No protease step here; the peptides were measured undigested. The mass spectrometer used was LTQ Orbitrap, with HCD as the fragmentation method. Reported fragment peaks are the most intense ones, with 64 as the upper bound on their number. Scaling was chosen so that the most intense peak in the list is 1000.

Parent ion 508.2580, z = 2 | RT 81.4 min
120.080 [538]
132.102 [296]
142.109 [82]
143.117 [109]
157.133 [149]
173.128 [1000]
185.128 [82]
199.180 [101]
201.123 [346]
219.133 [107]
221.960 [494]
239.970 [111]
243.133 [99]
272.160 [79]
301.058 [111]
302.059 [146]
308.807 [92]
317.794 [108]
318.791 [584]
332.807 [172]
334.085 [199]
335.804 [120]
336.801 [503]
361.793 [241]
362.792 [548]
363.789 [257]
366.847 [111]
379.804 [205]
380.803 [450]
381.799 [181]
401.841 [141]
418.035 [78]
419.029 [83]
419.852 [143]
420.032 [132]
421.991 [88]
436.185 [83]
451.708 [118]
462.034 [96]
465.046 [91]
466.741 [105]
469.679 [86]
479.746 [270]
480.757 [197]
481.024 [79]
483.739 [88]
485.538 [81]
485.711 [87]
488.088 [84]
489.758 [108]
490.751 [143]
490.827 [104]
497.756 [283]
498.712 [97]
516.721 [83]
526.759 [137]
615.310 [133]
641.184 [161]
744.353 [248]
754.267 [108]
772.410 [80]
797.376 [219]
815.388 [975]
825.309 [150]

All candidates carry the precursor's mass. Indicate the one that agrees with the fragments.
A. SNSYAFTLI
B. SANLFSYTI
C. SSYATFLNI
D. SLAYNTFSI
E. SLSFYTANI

D, i.e. SLAYNTFSI. Matched ions (b and y): 1 for A, 1 for B, 1 for C, 7 for D and 3 for E.

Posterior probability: 85%
Fragment matches: y1 (132.10); y2 (219.13); y6 (744.35); y7 (815.39); b2 (201.12); b3 (272.16); b7 (797.38); a2 (173.13); F immonium (120.08)